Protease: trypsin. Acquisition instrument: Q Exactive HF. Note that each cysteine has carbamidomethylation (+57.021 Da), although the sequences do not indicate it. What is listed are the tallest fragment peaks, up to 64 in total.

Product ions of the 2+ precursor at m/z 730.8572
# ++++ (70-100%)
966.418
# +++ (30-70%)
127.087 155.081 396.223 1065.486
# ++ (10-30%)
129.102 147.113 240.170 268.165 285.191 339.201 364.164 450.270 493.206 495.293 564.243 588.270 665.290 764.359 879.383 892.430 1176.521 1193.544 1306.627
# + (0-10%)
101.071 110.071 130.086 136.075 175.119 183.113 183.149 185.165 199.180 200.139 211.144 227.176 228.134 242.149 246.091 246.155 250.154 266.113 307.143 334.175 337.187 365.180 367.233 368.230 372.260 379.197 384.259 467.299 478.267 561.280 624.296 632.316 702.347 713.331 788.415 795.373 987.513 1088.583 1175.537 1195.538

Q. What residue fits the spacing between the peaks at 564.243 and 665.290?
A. Difference 101.047, in line with threonine (T) (residue mass 101.048).

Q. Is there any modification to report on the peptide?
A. The answer is no.

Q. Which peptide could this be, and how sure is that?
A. GPLQVSDVTAEGCK
P(correct): 0.99

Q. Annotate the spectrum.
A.
966.418,y9
155.081,b2
1065.486,y10
127.087,a2
396.223,b4
129.102,y1-H2O
364.164,y3
268.165,b3
665.290,y6
1193.544,y11
764.359,y7
879.383,y8
1176.521,y11-NH3
240.170,a3
564.243,y5
493.206,y4
339.201,int(PLQ)
1306.627,y12
147.113,y1
588.270,y11-H2O(2+)
495.293,b5
242.149,int(LQ)
250.154,b3-H2O
467.299,a5
200.139,int(QV-CO)
228.134,int(QV)
379.197,b4-NH3
307.143,y2
478.267,b5-NH3
101.071,Q immonium
183.149,int(PL-CO)
130.086,y1-NH3
368.230,a4
702.347,y13(2+)
211.144,int(PL)
1175.537,y11-H2O

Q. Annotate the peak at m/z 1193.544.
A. It is y11 at m/z 1193.544: the last 11 residues (QVSDVTAEGCK), charge 1+.

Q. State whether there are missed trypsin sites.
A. Missed cleavages: none.

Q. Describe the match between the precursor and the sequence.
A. Calculated m/z: 730.8561; error: +1.5 ppm.